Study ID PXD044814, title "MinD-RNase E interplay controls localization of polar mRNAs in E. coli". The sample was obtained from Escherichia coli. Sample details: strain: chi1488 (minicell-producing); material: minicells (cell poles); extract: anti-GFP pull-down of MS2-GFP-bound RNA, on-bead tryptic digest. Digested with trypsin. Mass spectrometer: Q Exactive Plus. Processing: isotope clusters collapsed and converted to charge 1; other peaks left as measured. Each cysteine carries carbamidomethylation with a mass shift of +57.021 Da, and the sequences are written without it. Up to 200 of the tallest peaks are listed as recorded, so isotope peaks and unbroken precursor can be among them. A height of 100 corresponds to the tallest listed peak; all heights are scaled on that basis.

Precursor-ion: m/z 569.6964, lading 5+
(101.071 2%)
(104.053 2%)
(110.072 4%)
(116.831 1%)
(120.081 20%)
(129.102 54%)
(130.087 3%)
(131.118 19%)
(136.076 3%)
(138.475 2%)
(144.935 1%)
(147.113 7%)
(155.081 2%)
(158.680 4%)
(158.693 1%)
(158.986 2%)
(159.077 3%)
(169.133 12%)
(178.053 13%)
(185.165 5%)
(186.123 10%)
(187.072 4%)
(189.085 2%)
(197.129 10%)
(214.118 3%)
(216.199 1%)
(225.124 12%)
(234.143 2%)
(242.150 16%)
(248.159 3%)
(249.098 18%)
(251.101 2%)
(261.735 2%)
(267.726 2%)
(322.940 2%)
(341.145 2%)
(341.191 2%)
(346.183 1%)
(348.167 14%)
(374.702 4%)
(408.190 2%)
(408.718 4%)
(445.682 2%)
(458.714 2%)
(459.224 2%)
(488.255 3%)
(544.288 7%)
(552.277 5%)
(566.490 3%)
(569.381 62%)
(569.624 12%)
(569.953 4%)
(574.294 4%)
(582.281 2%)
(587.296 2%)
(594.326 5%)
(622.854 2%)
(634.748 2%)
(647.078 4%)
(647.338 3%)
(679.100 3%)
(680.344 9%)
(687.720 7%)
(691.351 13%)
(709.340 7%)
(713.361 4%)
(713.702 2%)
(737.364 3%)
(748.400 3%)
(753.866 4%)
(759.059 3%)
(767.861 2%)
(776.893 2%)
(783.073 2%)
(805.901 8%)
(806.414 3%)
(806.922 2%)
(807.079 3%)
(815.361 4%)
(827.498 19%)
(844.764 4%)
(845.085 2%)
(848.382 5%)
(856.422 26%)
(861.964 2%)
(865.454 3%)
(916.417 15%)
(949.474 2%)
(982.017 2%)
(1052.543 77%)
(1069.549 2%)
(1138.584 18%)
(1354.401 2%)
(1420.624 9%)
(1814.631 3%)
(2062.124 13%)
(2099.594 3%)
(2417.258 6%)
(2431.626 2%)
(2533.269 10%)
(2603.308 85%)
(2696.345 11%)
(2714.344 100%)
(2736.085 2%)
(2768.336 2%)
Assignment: LQADAAHSALKQSDDLKPVFDQAFTK
Assignment confidence: 90%
Modified residues: none | Molecular formula: C126H198N34O41 | Cleavages seen: 12 of 25 | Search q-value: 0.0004 | Protein's organism: Escherichia coli | Measured neutral mass: 2843.446 Da | Order not fixed by the main ion series: L1-Q2, S8-Q12, S13-K17, P18-V19, Q22-F24
Fragment ions:
- 101.071: imm(Q)
- 110.072: imm(H)
- 120.081: imm(F)
- 129.102: y1-18
- 130.087: y1-17
- 147.113: y1
- 159.077: int SA
- 169.133: int PV-28
- 187.072: int AD
- 197.129: int PV
- 225.124: b2-17
- 242.150: b2
- 248.159: y2
- 459.224: int PVFD
- 552.277: b6-18
- 594.326: y5
- 691.351: y6-18
- 709.340: y6
- 713.361: y19^3
- 713.702: y19^3 iso1
- 753.866: y13-17^2
- 759.059: y20^3
- 767.861: b15-17^2
- 805.901: y14^2
- 806.414: y22^3
- 844.764: y23^3
- 848.382: b9-17
- 856.422: y7
- 982.017: y17-17^2
- 1052.543: y9
- 1069.549: y19^2
- 2417.258: y22
- 2603.308: y24
- 2714.344: y25-17